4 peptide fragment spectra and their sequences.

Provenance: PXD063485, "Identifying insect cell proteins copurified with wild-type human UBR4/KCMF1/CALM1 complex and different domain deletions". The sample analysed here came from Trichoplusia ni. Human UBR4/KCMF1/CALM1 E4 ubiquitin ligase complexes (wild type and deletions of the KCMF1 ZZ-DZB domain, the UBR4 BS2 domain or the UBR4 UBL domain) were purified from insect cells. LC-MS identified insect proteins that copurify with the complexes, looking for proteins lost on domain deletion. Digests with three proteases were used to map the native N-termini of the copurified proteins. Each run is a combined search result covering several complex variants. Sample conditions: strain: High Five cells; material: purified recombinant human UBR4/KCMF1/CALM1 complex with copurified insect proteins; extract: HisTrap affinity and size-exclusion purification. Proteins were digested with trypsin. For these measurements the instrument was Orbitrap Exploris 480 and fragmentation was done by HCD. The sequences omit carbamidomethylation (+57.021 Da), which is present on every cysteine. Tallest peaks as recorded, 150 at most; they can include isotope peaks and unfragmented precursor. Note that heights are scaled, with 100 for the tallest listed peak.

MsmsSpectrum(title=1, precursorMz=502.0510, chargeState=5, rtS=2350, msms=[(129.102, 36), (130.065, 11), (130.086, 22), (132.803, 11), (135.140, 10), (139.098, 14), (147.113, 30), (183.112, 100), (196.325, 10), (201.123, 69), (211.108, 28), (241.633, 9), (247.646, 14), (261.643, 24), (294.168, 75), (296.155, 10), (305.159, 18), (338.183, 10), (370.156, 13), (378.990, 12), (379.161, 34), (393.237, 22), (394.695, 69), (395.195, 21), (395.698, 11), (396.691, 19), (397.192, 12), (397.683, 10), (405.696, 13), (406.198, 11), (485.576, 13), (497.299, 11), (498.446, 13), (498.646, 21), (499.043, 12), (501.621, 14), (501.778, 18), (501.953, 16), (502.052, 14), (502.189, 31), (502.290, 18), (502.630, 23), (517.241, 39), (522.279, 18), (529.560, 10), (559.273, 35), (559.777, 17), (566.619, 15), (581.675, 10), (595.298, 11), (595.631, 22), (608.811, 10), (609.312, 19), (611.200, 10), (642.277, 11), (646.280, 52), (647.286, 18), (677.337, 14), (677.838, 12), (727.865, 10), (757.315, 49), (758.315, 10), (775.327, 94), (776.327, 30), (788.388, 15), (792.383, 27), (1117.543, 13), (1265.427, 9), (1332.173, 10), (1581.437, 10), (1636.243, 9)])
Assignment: RHVESNSLETHVLTDCRPNNK - 0.99
Assignments:
m/z 147.113: y1
m/z 788.388: y6
m/z 394.695: y6²⁺
m/z 1117.543: y9
m/z 559.273: y9²⁺
m/z 608.811: y10²⁺
m/z 677.337: y11²⁺
m/z 727.865: y12²⁺
m/z 485.576: y12³⁺
m/z 792.383: y13²⁺
m/z 595.298: y15³⁺
m/z 294.168: b2
m/z 393.237: b3
m/z 522.279: b4
m/z 261.643: b4²⁺
m/z 609.312: b5
m/z 305.159: b5²⁺
m/z 405.696: b7²⁺
m/z 129.102: y1-H2O
m/z 130.086: y1-NH3
m/z 296.155: b5-H2O²⁺
m/z 396.691: b7-H2O²⁺
m/z 498.446: precursor-H2O⁵⁺
m/z 498.646: precursor-NH3⁵⁺
m/z 502.052: precursor⁵⁺
m/z 183.112: internal SL-H2O
m/z 201.123: internal SL
m/z 338.183: internal THV
m/z 395.195: y6²⁺ 13C
m/z 395.698: y6²⁺ 13C2
m/z 397.192: b7-H2O²⁺ 13C
m/z 406.198: b7²⁺ 13C
m/z 559.777: y9²⁺ 13C
m/z 595.631: y15³⁺ 13C
m/z 677.838: y11²⁺ 13C

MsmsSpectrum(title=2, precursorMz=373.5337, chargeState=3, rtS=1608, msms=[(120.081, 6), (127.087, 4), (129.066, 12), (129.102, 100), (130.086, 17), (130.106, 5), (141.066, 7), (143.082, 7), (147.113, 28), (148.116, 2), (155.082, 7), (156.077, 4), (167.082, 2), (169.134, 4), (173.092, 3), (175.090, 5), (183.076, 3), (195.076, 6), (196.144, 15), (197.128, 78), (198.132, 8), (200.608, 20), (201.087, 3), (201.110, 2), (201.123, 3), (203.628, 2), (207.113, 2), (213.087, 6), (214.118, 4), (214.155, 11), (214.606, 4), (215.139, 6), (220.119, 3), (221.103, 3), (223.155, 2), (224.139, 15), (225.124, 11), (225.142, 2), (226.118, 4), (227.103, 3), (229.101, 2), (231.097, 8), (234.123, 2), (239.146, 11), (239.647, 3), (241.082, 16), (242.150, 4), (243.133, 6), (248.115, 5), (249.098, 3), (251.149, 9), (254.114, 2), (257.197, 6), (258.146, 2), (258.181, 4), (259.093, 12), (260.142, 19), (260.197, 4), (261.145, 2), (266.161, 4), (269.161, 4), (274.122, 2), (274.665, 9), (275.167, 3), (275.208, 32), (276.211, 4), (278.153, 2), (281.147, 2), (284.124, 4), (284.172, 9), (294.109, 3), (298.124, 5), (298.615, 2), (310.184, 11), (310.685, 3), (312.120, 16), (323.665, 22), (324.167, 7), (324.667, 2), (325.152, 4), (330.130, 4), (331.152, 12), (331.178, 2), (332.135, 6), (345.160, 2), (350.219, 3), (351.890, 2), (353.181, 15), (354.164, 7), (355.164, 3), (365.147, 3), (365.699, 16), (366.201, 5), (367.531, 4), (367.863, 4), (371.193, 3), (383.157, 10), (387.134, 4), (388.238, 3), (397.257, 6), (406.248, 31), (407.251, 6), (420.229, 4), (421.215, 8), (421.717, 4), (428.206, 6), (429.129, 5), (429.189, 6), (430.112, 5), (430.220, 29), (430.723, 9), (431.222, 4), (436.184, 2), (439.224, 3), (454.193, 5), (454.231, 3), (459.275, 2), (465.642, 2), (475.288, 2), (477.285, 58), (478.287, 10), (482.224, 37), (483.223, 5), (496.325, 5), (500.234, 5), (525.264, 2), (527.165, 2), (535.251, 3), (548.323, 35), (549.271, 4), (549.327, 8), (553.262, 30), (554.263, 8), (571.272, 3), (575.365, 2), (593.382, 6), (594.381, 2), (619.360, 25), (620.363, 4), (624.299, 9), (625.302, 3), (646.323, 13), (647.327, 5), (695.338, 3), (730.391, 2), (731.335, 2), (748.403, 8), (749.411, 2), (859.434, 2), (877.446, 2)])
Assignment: QLEEAAAMKK - 0.99
Assignments:
m/z 147.113: y1
m/z 275.208: y2
m/z 406.248: y3
m/z 203.628: y3²⁺
m/z 477.285: y4
m/z 239.146: y4²⁺
m/z 548.323: y5
m/z 274.665: y5²⁺
m/z 619.360: y6
m/z 310.184: y6²⁺
m/z 748.403: y7
m/z 877.446: y8
m/z 439.224: y8²⁺
m/z 242.150: b2
m/z 371.193: b3
m/z 500.234: b4
m/z 571.272: b5
m/z 129.102: y1-H2O
m/z 130.086: y1-NH3
m/z 257.197: y2-H2O
m/z 258.181: y2-NH3
m/z 388.238: y3-H2O
m/z 459.275: y4-H2O
m/z 730.391: y7-H2O
m/z 365.699: y7-H2O²⁺
m/z 859.434: y8-H2O
m/z 430.220: y8-H2O²⁺
m/z 224.139: b2-H2O
m/z 225.124: b2-NH3
m/z 353.181: b3-H2O
m/z 354.164: b3-NH3
m/z 482.224: b4-H2O
m/z 553.262: b5-H2O
m/z 624.299: b6-H2O
m/z 695.338: b7-H2O
m/z 214.155: a2
m/z 367.531: precursor-H2O³⁺
m/z 143.082: internal AA
m/z 173.092: internal EA-CO
m/z 183.076: internal EA-H2O
m/z 201.087: internal EA
m/z 214.118: internal AAA
m/z 215.139: internal LE-CO
m/z 231.097: internal EE-CO
m/z 241.082: internal EE-H2O
m/z 243.133: internal LE
m/z 259.093: internal EE
m/z 260.142: internal MK
m/z 274.122: internal AAM
m/z 312.120: internal EEA-H2O
m/z 330.130: internal EEA
m/z 331.178: internal AMK
m/z 345.160: internal AAAM
m/z 130.106: y1-H2O 13C
m/z 148.116: y1 13C
m/z 225.142: b2-H2O 13C
m/z 239.647: y4²⁺ 13C
m/z 261.145: internal MK 13C
m/z 275.167: y5²⁺ 13C
m/z 276.211: y2 13C
m/z 310.685: y6²⁺ 13C
m/z 355.164: b3-NH3 13C
m/z 366.201: y7-H2O²⁺ 13C
m/z 367.863: precursor-H2O³⁺ 13C
m/z 407.251: y3 13C
m/z 430.723: y8-H2O²⁺ 13C
m/z 431.222: y8-H2O²⁺ 13C2
m/z 478.287: y4 13C
m/z 483.223: b4-H2O 13C
m/z 549.327: y5 13C
m/z 554.263: b5-H2O 13C
m/z 620.363: y6 13C
m/z 625.302: b6-H2O 13C
m/z 749.411: y7 13C

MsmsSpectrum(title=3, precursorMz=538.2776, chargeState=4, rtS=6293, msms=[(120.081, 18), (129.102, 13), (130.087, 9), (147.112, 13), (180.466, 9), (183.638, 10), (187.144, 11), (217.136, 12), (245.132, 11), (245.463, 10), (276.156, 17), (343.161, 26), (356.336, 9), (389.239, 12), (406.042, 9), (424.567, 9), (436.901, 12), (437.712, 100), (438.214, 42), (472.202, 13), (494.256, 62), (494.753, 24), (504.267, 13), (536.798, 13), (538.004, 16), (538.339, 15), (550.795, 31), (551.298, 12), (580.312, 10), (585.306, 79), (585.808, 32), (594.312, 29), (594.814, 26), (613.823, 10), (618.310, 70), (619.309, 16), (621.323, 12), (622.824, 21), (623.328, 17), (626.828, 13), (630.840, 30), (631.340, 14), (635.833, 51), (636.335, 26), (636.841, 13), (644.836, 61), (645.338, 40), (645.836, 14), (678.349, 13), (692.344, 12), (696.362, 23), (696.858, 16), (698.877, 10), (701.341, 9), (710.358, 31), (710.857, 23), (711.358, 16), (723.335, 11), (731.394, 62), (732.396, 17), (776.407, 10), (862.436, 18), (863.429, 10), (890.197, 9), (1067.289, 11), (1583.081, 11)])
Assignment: ERGPRYDLLSTMINDLEK - 0.99
Assignments:
m/z 147.112: y1
m/z 276.156: y2
m/z 389.239: y3
m/z 504.267: y4
m/z 618.310: y5
m/z 731.394: y6
m/z 862.436: y7
m/z 696.362: y12²⁺
m/z 437.712: b7²⁺
m/z 494.256: b8²⁺
m/z 550.795: b9²⁺
m/z 594.312: b10²⁺
m/z 644.836: b11²⁺
m/z 710.358: b12²⁺
m/z 129.102: y1-H2O
m/z 130.087: y1-NH3
m/z 585.306: b10-H2O²⁺
m/z 635.833: b11-H2O²⁺
m/z 217.136: internal MI-CO
m/z 245.132: internal MI
m/z 343.161: internal IND
m/z 472.202: internal NDLE
m/z 645.338: internal PRYDL
m/z 438.214: b7²⁺ 13C
m/z 494.753: b8²⁺ 13C
m/z 551.298: b9²⁺ 13C
m/z 585.808: b10-H2O²⁺ 13C
m/z 594.814: b10²⁺ 13C
m/z 619.309: y5 13C
m/z 636.335: b11-H2O²⁺ 13C
m/z 636.841: b11-H2O²⁺ 13C2
m/z 696.858: y12²⁺ 13C
m/z 710.857: b12²⁺ 13C
m/z 711.358: b12²⁺ 13C2
m/z 732.396: y6 13C

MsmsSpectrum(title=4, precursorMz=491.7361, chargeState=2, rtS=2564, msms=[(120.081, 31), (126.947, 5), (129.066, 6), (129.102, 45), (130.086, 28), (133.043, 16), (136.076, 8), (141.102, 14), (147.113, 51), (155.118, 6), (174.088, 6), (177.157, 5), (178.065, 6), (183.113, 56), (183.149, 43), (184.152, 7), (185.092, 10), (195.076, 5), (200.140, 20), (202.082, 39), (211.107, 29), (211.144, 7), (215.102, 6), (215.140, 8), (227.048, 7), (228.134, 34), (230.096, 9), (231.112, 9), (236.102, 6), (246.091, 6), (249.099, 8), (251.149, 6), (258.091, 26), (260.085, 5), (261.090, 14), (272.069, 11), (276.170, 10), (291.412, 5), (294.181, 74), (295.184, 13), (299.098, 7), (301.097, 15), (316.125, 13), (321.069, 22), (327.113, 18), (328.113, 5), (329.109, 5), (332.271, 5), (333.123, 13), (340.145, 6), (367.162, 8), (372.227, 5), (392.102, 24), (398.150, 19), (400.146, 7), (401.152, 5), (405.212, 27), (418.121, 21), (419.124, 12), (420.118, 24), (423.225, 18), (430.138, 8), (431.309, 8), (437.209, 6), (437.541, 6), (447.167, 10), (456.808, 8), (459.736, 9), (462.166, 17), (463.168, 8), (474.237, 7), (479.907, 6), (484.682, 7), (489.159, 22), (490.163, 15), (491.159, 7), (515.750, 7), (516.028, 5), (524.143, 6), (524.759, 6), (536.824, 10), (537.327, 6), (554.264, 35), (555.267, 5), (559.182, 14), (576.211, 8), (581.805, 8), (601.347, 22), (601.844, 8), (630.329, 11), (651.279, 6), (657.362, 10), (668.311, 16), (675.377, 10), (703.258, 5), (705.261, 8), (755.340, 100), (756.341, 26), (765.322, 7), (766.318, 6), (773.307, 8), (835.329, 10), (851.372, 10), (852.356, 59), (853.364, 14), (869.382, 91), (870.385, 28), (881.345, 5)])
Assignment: LNSNMEFK - 0.99
Assignments:
m/z 147.113: y1
m/z 294.181: y2
m/z 423.225: y3
m/z 554.264: y4
m/z 668.311: y5
m/z 755.340: y6
m/z 869.382: y7
m/z 228.134: b2
m/z 129.102: y1-H2O
m/z 130.086: y1-NH3
m/z 276.170: y2-H2O
m/z 405.212: y3-H2O
m/z 651.279: y5-NH3
m/z 851.372: y7-H2O
m/z 852.356: y7-NH3
m/z 211.107: b2-NH3
m/z 200.140: a2
m/z 174.088: internal NS-CO
m/z 202.082: internal NS
m/z 246.091: internal NM
m/z 261.090: internal ME
m/z 316.125: internal NSN
m/z 333.123: internal SNM
m/z 447.167: internal NSNM
m/z 462.166: internal SNME
m/z 120.081: imm(F)
m/z 295.184: y2 13C
m/z 463.168: internal SNME 13C
m/z 555.267: y4 13C
m/z 756.341: y6 13C
m/z 853.364: y7-NH3 13C
m/z 870.385: y7 13C